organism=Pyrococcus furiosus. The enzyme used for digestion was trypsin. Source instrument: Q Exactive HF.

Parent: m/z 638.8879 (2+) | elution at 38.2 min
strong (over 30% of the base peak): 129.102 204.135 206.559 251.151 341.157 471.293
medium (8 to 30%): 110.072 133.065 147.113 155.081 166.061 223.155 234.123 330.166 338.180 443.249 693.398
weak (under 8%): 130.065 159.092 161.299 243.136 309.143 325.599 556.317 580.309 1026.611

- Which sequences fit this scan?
  LHSLELLPGIGK
Chance of being right: 99%
Runners-up: none

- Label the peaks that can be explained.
  b2 at 251.151; y5 at 471.293; y1-18 at 129.102; y2 at 204.135; immonium H at 110.072; a2 at 223.155; b3 at 338.180; b6 at 693.398; int. SLE at 330.166; y1 at 147.113; int. PG at 155.081; int. SLEL at 443.249; b5 at 580.309; int. LE at 243.136

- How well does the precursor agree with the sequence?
  Computed m/z 638.8848, giving +4.8 ppm error.

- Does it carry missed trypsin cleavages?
  Zero missed sites.

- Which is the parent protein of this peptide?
  DUF655 domain-containing protein (PFDSM3638_09365, A0A5C0XXH2), residues 133 to 144.

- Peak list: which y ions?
  y1, y2 and y5.